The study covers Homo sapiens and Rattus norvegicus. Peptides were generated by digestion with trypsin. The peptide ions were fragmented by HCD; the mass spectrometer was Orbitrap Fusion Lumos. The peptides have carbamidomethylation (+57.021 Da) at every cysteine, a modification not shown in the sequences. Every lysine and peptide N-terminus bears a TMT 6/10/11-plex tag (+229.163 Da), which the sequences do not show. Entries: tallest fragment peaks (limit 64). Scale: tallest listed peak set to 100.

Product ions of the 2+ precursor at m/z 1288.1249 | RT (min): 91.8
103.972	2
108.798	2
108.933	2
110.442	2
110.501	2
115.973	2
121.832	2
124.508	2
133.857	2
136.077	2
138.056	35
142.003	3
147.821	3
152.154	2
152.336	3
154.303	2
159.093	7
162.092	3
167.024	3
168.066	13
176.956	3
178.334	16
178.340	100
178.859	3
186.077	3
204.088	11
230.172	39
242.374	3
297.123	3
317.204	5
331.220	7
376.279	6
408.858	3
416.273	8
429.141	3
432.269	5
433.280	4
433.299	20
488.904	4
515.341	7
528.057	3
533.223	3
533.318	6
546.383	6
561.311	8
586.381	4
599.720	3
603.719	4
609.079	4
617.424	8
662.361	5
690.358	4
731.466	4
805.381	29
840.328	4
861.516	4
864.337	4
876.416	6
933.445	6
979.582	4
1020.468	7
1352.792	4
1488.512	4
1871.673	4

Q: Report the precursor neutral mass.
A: 2574.235 Da, from (m/z − 1.00728) × 2.

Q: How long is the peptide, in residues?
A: Residues: 19.

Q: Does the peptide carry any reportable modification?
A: Nope.

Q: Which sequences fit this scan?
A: TTEEDAGSYSCWVENAIGK
Estimated probability: 99%

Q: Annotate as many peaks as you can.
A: immonium Y at 136.08, immonium W at 159.09, tag ion at 230.17, b1 at 331.22, y1 at 376.28, y2-NH3 at 416.27, b2 at 432.27, y2 at 433.30, int(SCWV) at 533.22, a3 at 533.32, y3 at 546.38, b3 at 561.31, y4 at 617.42, a4 at 662.36, b4 at 690.36, y5 at 731.47, b5 at 805.38, b6 at 876.42, b7 at 933.45, b8 at 1020.47

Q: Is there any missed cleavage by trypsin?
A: None present.

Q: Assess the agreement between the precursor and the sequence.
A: We calculate m/z 1288.1230, so the error is +1.5 ppm.

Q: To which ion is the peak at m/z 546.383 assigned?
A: m/z 546.383 is y3: the last 3 residues (IGK), charge 1+.